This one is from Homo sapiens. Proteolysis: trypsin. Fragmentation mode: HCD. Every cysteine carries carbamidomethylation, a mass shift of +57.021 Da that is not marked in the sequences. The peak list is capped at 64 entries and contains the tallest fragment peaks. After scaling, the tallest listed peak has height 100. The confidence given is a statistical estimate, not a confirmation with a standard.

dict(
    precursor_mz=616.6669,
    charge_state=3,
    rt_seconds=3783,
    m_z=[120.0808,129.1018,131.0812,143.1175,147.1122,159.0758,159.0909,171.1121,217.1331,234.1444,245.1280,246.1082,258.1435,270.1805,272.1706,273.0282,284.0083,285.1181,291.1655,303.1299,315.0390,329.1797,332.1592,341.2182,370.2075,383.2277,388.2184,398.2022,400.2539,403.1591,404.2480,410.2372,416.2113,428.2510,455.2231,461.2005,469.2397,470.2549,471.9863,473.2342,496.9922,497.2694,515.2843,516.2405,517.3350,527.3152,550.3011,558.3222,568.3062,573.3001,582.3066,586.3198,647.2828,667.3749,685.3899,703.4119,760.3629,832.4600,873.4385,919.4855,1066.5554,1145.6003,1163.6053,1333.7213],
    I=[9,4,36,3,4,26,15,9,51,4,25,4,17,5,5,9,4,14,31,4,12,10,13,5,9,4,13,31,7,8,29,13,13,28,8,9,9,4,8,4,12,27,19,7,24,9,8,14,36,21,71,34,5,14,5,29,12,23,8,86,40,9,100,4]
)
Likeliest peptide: SASGIVAVPFSEWLLGSK, secure
Modifications: none
Elemental formula: C86H134N20O25
Precursor mass error: -2.2 ppm
Share of listed intensity explained: 85%
Backbone bonds with an ion: 16 of 17
Protein: Nuclear receptor coactivator 4 (NCOA4, Q13772)
Neutral mass: 1846.979 Da
Stretches of unproven order: S1-A2
Peaks accounted for: 1163.6053 (y10+), 919.4855 (y8+), 582.3066 (y10++), 217.1331 (internal PF-CO), 1066.5554 (y9+), 568.3062 (b7-H2O+), 131.0812 (a2+), 586.3198 (b7+), 398.2022 (b5-H2O+), 291.1655 (y3+), 404.2480 (y4+), 703.4119 (y6+), 497.2694 (b6-H2O+), 159.0758 (b2+), 245.1280 (internal PF), 517.3350 (y5+), 832.4600 (y7+), 573.3001 (y10-H2O++), 515.2843 (b6+), 258.1435 (internal SGI), 159.0909 (imm(W)), 285.1181 (b4-H2O+), 558.3222 (a7+), 667.3749 (b8-H2O+), 416.2113 (b5+), 388.2184 (a5+), 332.1592 (internal PFS), 760.3629 (internal PFSEWL), 329.1797 (internal ASGI), 461.2005 (internal PFSE), 171.1121 (internal GI), 120.0808 (imm(F)), 403.1591 (internal SEW), 516.2405 (internal SEWL), 270.1805 (internal GIV), 647.2828 (internal PFSEW), 341.2182 (internal GIVA), 685.3899 (b8+), 147.1122 (y1+), 129.1018 (y1-H2O+), 303.1299 (b4+), 1333.7213 (y12+), 246.1082 (b3+), 234.1444 (y2+), 143.1175 (internal GI-CO)